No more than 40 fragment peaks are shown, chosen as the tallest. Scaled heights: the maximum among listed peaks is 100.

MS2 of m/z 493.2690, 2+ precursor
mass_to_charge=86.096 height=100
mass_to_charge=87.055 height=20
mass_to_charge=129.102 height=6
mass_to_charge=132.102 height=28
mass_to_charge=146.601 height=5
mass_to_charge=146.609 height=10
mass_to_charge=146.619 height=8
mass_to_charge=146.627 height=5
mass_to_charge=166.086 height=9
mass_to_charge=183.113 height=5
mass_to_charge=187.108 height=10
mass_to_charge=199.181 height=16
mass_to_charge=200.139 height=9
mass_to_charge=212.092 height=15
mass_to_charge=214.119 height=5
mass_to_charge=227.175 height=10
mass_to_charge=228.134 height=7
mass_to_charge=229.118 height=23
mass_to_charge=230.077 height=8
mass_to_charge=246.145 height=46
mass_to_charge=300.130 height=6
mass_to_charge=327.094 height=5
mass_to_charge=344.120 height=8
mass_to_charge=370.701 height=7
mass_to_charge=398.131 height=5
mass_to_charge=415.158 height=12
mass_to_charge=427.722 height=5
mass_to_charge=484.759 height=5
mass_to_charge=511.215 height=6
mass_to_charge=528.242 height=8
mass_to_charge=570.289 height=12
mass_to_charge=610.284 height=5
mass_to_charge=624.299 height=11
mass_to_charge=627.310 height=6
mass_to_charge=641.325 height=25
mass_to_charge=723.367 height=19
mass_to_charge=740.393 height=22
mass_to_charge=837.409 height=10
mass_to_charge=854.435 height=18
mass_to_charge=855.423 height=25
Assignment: ILDNNAVNL (firm)
Chemical formula: C42H72N12O15
Mass error: -0.6 ppm
Share of listed intensity explained: 78%
Protein: Transmembrane protein 19 (TMEM19, Q96HH6)
Organism: Homo sapiens
Order taken from the database: D3-N5
Assignments:
mass_to_charge=86.096 height=100 ann=immonium L/I
mass_to_charge=87.055 height=20 ann=immonium N
mass_to_charge=129.102 height=6 ann=none
mass_to_charge=132.102 height=28 ann=y1
mass_to_charge=146.601 height=5 ann=none
mass_to_charge=146.609 height=10 ann=none
mass_to_charge=146.619 height=8 ann=none
mass_to_charge=146.627 height=5 ann=none
mass_to_charge=166.086 height=9 ann=none
mass_to_charge=183.113 height=5 ann=none
mass_to_charge=187.108 height=10 ann=none
mass_to_charge=199.181 height=16 ann=a2
mass_to_charge=200.139 height=9 ann=none
mass_to_charge=212.092 height=15 ann=none
mass_to_charge=214.119 height=5 ann=internal-VN
mass_to_charge=227.175 height=10 ann=b2
mass_to_charge=228.134 height=7 ann=y2-H2O
mass_to_charge=229.118 height=23 ann=y2-NH3
mass_to_charge=230.077 height=8 ann=internal-DN
mass_to_charge=246.145 height=46 ann=y2
mass_to_charge=300.130 height=6 ann=internal-NNA
mass_to_charge=327.094 height=5 ann=none
mass_to_charge=344.120 height=8 ann=internal-DNN
mass_to_charge=370.701 height=7 ann=none
mass_to_charge=398.131 height=5 ann=none
mass_to_charge=415.158 height=12 ann=internal-DNNA
mass_to_charge=427.722 height=5 ann=none
mass_to_charge=484.759 height=5 ann=parent-NH3^2
mass_to_charge=511.215 height=6 ann=none
mass_to_charge=528.242 height=8 ann=none
mass_to_charge=570.289 height=12 ann=b5
mass_to_charge=610.284 height=5 ann=none
mass_to_charge=624.299 height=11 ann=b6-NH3
mass_to_charge=627.310 height=6 ann=y6-NH3
mass_to_charge=641.325 height=25 ann=b6
mass_to_charge=723.367 height=19 ann=b7-NH3
mass_to_charge=740.393 height=22 ann=b7
mass_to_charge=837.409 height=10 ann=b8-NH3
mass_to_charge=854.435 height=18 ann=b8
mass_to_charge=855.423 height=25 ann=y8-NH3

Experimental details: Sample: Homo sapiens. Recorded for this sample: run type: fraction series; strain: SK-N-MC expressing HLA-A*02:01; material: cells; health: Ewing sarcoma; treatment: interferon gamma; dose: 100 IU/mL; time: 24 h; extract: HLA class I peptides (bb7.2 immunoprecipitation); fraction: 8. No protease digestion was performed before the peptides were measured. Spectra were acquired by HCD fragmentation; the instrument was Orbitrap Fusion.